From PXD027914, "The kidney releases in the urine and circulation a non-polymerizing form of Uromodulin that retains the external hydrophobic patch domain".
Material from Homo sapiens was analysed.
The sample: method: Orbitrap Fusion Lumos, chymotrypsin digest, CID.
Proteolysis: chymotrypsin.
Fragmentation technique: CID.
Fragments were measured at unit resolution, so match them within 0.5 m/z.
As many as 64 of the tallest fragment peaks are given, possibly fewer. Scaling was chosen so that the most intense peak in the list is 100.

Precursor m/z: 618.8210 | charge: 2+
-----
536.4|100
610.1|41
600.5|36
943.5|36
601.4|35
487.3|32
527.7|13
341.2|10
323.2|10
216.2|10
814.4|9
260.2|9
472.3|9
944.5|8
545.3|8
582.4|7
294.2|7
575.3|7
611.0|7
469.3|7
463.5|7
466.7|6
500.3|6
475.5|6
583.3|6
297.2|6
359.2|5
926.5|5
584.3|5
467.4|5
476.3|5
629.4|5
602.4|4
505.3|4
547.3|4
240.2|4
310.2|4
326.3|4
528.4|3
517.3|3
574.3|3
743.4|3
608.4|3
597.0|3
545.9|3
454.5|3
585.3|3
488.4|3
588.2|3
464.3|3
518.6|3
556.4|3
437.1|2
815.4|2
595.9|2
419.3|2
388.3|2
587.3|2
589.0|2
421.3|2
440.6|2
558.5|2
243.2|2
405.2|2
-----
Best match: NRTKENAEKF, 98%
Elemental formula: C52H85N17O18; Calculated mass: 1235.6258 Da; Precursor error: +1.3 ppm; Backbone bonds with an ion: 6 of 9; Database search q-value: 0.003; Protein: Ketimine reductase mu-crystallin (CRYM, Q14894); Location: 168-177; Taxon: Homo sapiens; Measured neutral mass: 1235.627 Da; Stretches of unproven order: N1-K4
Assigned peaks:
- a2, 243.2
- y2, 294.2
- y3-H2O, 405.2
- a4 or b8 2+, 472.3
- b4, 500.3
- b9 2+, 536.4
- y5, 608.4
- prec-H2O 2+, 610.1
- b5, 629.4
- b6, 743.4
- b7, 814.4
- b7 isotope, 815.4
- b8-NH3, 926.5
- b8, 943.5
- b8 isotope, 944.5